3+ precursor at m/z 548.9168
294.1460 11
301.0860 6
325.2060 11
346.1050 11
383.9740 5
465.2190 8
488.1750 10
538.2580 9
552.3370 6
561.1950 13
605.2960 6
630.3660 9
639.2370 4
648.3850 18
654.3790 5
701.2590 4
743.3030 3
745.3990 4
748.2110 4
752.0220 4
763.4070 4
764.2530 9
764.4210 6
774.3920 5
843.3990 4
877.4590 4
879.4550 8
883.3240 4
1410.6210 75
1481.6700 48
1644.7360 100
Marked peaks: 648.39 is y5, 763.41 is y6 +D, 877.46 is y7 +N, 1410.62 is y11, 1481.67 is y12 +A, 639.24 is b5, 630.37 is y5-H2O, 745.40 is y6-H2O, 294.15 is a3, 1644.74 is precursor, 561.20 is int(DW[Oxidation]EN)
Likeliest peptide: YASDW[Oxidation]ENDPTFKR (70%) / none of these (30%)
Observed mass: 1643.729 Da

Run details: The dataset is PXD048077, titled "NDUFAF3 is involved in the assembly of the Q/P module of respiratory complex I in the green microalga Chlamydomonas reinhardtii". The sample was sourced from Chlamydomonas reinhardtii. Experimental condition: material: purified mitochondria; extract: immunoprecipitation eluate. Proteolysis was carried out with trypsin. MS used: Q Exactive.